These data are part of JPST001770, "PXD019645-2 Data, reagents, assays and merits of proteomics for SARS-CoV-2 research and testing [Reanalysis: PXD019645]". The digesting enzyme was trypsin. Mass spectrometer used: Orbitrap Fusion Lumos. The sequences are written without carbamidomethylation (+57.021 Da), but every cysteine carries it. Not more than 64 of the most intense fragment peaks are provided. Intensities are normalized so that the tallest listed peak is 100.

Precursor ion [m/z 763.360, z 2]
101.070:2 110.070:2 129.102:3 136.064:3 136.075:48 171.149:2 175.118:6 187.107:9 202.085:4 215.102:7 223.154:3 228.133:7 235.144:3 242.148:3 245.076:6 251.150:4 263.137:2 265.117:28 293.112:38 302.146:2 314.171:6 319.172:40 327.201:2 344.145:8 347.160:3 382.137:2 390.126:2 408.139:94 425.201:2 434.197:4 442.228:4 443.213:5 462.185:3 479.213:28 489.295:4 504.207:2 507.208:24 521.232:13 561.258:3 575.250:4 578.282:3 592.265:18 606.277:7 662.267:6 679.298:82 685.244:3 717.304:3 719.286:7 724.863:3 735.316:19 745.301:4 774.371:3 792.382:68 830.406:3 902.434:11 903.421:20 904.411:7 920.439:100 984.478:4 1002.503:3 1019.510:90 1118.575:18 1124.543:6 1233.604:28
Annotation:
175.118	y1
319.172	y3
434.197	y4
521.232	y5
592.265	y6
679.298	y7
792.382	y8
920.439	y9
1019.510	y10
1118.575	y11
1233.604	y12
293.112	b2
408.139	b3
507.208	b4
606.277	b5
302.146	y3-NH3
504.207	y5-NH3
662.267	y7-NH3
774.371	y8-H2O
902.434	y9-H2O
903.421	y9-NH3
390.126	b3-H2O
717.304	b6-NH3
265.117	a2
479.213	a4
578.282	a5
187.107	internal-DV-CO
215.102	internal-DV
228.133	internal-VQ
242.148	internal-QL
245.076	internal-ED
314.171	internal-DVV
327.201	internal-VVQ
344.145	internal-EDV
442.228	internal-DVVQ
443.213	internal-EDVV
101.070	imm(Q)
136.075	imm(Y)
Candidates, best first:
1) YEDVVQLSASDSGR (0.99)
Modified residues: none
Chemical formula: C63H100N18O26
Theoretical neutral mass: 1524.7056 Da
Bonds covered: 11 of 13
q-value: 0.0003